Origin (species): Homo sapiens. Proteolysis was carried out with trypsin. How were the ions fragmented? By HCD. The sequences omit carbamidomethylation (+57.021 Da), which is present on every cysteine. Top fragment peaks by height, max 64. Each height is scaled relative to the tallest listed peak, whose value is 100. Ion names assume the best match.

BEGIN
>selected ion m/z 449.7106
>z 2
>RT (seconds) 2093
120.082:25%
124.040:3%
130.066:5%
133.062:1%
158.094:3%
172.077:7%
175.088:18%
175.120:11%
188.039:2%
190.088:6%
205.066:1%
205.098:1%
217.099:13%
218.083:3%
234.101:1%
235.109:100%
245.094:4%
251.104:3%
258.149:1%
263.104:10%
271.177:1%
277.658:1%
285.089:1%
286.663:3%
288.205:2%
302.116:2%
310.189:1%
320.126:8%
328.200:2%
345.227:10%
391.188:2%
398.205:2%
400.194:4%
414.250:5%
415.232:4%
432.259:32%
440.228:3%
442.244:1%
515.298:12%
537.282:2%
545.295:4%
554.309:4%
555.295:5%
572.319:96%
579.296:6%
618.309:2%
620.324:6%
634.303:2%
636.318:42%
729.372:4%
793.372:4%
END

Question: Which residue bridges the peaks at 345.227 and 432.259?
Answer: Observed 87.032, residue mass 87.032, matched to serine (S).

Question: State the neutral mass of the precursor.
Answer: 897.407 Da = 2 × (m/z − 1.00728).

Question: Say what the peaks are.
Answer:
175.120	y(1) +R
288.205	y(2) +L
345.227	y(3) +G
432.259	y(4) +S
579.296	y(5) +M[Oxidation]
636.318	y(6) +G
263.104	b(2) +DF
320.126	b(3) +G
158.094	y(1)-NH3
271.177	y(2)-NH3
328.200	y(3)-NH3
414.250	y(4)-H2O
415.232	y(4)-NH3
515.298	y(5)-CH4SO
572.319	y(6)-CH4SO
618.309	y(6)-H2O
245.094	b(2)-H2O
302.116	b(3)-H2O
235.109	a(2)
205.066	int(GM[Oxidation])
205.098	int(FG)
258.149	int(SGL)
120.082	imm. F

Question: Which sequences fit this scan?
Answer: DFGM[Oxidation]SGLR (confidence 99%)

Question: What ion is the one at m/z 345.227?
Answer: It is y(3) at m/z 345.227: the last 3 residues (GLR), charge 1+.